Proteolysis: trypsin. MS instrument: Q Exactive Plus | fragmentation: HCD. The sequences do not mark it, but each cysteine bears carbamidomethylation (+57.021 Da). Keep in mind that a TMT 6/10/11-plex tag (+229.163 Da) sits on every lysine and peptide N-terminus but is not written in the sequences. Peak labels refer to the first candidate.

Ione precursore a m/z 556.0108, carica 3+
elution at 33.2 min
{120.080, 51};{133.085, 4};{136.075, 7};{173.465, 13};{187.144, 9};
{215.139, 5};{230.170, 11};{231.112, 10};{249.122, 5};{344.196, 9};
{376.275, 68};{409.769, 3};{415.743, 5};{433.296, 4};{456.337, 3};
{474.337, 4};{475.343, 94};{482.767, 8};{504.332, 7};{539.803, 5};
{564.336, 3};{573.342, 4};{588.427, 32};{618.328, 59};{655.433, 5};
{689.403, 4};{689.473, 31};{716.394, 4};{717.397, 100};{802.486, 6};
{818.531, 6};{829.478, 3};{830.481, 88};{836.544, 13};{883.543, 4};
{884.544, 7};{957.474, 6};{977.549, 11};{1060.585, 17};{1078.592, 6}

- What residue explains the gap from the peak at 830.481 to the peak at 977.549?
  The spacing comes out at 147.068. That corresponds to phenylalanine (F), residue mass 147.068.

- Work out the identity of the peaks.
  717.397 (b5); 475.343 (y2); 830.481 (b6); 376.275 (y1); 618.328 (b4); 120.080 (Imm-F); 588.427 (y3); 689.473 (y4); 1060.585 (b8-H2O); 836.544 (y5); 977.549 (b7); 230.170 (whole tag); 231.112 (FT-H2O internal); 187.144 (TL-CO internal); 1078.592 (b8); 802.486 (a6); 818.531 (y5-H2O); 215.139 (TL internal); 249.122 (FT internal); 689.403 (a5); 409.769 (y5-H2O^2)

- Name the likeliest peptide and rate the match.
  VSSDVLFTLVK
Est. probability: 99%